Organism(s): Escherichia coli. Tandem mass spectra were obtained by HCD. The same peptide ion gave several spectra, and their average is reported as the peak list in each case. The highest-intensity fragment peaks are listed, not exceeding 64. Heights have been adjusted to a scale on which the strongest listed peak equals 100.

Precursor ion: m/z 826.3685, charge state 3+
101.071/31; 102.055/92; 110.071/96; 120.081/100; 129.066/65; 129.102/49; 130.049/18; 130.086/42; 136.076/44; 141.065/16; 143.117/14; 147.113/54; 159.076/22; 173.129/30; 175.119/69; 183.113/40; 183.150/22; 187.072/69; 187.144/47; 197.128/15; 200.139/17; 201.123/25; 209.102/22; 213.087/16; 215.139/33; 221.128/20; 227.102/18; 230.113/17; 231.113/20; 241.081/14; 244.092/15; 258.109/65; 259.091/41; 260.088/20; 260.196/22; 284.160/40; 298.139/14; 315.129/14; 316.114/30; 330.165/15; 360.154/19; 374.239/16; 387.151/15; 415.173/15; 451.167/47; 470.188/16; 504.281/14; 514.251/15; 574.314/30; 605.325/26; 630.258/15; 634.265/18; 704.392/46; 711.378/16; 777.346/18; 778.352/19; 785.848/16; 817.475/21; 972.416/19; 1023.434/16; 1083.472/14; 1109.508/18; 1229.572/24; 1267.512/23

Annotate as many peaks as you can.
  147.113 y(1)
  260.196 y(2)
  374.239 y(3)
  574.314 y(5)
  711.378 y(6)
  1267.512 y(10)
  634.265 y(10) 2+
  129.066 b(2)
  258.109 b(3)
  387.151 b(4)
  129.102 y(1)-H2O
  130.086 y(1)-NH3
  1023.434 y(8)-H2O
  101.071 a(2)
  230.113 a(3)
  315.129 internal AEN
  316.114 internal GEE
  330.165 internal TID
  102.055 immonium E
  110.071 immonium H
  120.081 immonium F
  136.076 immonium Y

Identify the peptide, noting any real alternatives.
- AGEEFTIDVTFPEEYHAENLK with a potassium ion in place of a proton (+37.956 Da) (unlocalised) - 99%

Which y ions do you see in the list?
y1, y2, y3, y5, y6 and y10.

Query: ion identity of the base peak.
Ion: immonium F. m/z: 120.081. Corresponds to the immonium ion of phenylalanine.

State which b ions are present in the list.
b2, b3 and b4.